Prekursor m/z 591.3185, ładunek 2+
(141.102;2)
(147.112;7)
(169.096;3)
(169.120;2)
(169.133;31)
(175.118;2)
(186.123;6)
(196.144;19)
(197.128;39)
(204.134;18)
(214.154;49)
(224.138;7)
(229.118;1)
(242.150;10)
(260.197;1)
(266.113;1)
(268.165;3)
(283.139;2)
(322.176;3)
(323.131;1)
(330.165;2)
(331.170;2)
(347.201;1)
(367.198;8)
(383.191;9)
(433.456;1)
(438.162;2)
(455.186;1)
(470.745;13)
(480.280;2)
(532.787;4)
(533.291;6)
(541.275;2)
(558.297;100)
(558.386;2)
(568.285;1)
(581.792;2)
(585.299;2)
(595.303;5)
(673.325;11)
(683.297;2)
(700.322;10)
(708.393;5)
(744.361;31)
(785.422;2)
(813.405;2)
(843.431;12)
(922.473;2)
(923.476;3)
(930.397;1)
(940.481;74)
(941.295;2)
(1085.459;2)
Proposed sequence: QIPVADPNATR (very high)
Mods: none
Molecular formula: C50H84N16O17
Precursor mass error: +2.0 ppm
Share of listed intensity explained: 75%
Taxon: Bdellovibrio bacteriovorus
Stretches of unproven order: Q1-I2, P7-N8, A9-T10
Ion assignments: 175.118 y1 +R, 347.201 y3 +AT, 558.297 y5 +PN, 673.325 y6 +D, 744.361 y7 +A, 843.431 y8 +V, 940.481 y9 +P, 470.745 y9++, 242.150 b2 +QI, 541.275 y5-NH3, 922.473 y9-H2O, 224.138 b2-H2O, 322.176 b3-NH3, 214.154 a2, 169.133 internal PV-CO, 197.128 internal PV, 268.165 internal PVA, 283.139 internal PNA, 383.191 internal PVAD

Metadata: Conditions of this sample: organism: Bdellovibrio bacteriovorus; material: cells; extract: whole cell extract; method: Q Exactive, HCD, 120 min gradient. The protease here was trypsin. Fragmentation: HCD.